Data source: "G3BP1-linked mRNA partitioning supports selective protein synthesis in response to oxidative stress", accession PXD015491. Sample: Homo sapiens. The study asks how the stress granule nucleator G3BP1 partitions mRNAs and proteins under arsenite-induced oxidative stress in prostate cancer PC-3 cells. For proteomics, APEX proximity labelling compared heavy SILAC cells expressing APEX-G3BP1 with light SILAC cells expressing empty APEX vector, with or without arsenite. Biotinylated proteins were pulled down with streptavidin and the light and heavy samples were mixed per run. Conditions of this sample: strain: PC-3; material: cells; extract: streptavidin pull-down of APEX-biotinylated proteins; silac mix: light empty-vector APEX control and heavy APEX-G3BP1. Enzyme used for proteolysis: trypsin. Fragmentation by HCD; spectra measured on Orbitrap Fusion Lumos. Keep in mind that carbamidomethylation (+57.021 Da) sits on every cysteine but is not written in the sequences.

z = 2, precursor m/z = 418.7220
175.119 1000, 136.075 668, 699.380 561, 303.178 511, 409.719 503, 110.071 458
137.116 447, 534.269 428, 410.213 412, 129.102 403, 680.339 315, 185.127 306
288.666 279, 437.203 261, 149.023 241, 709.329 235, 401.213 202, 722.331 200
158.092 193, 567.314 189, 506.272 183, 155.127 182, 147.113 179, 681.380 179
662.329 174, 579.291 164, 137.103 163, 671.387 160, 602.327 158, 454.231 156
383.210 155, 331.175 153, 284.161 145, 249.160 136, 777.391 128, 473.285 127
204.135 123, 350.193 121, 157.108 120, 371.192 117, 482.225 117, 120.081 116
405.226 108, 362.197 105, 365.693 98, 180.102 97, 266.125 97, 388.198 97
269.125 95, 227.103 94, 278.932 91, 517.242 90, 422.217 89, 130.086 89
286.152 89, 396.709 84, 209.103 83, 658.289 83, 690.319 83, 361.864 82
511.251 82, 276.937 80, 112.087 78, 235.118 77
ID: HPEVAQR (almost certain)
Modifications: none; Chemical formula: C35H57N13O11; Precursor mass error: -0.7 ppm; Organism: Homo sapiens; Measured neutral mass: 835.429 Da
Fragment ions:
175.119 1000 [y1], 136.075 668 [unassigned], 699.380 561 [y6], 303.178 511 [y2], 409.719 503 [parent-H2O²⁺], 110.071 458 [immonium H]
137.116 447 [unassigned], 534.269 428 [b5], 410.213 412 [parent-NH3²⁺], 129.102 403 [unassigned], 680.339 315 [unassigned], 185.127 306 [unassigned]
288.666 279 [unassigned], 437.203 261 [unassigned], 149.023 241 [unassigned], 709.329 235 [unassigned], 401.213 202 [unassigned], 722.331 200 [unassigned]
158.092 193 [y1-NH3], 567.314 189 [unassigned], 506.272 183 [a5], 155.127 182 [unassigned], 147.113 179 [unassigned], 681.380 179 [unassigned]
662.329 174 [b6], 579.291 164 [unassigned], 137.103 163 [unassigned], 671.387 160 [unassigned], 602.327 158 [y5], 454.231 156 [unassigned]
383.210 155 [unassigned], 331.175 153 [unassigned], 284.161 145 [unassigned], 249.160 136 [unassigned], 777.391 128 [unassigned], 473.285 127 [y4]
204.135 123 [unassigned], 350.193 121 [y6²⁺], 157.108 120 [y1-H2O], 371.192 117 [unassigned], 482.225 117 [unassigned], 120.081 116 [unassigned]
405.226 108 [unassigned], 362.197 105 [unassigned], 365.693 98 [unassigned], 180.102 97 [unassigned], 266.125 97 [unassigned], 388.198 97 [unassigned]
269.125 95 [unassigned], 227.103 94 [unassigned], 278.932 91 [unassigned], 517.242 90 [unassigned], 422.217 89 [unassigned], 130.086 89 [unassigned]
286.152 89 [y2-NH3], 396.709 84 [unassigned], 209.103 83 [unassigned], 658.289 83 [unassigned], 690.319 83 [unassigned], 361.864 82 [unassigned]
511.251 82 [unassigned], 276.937 80 [unassigned], 112.087 78 [immonium R-NH3], 235.118 77 [b2]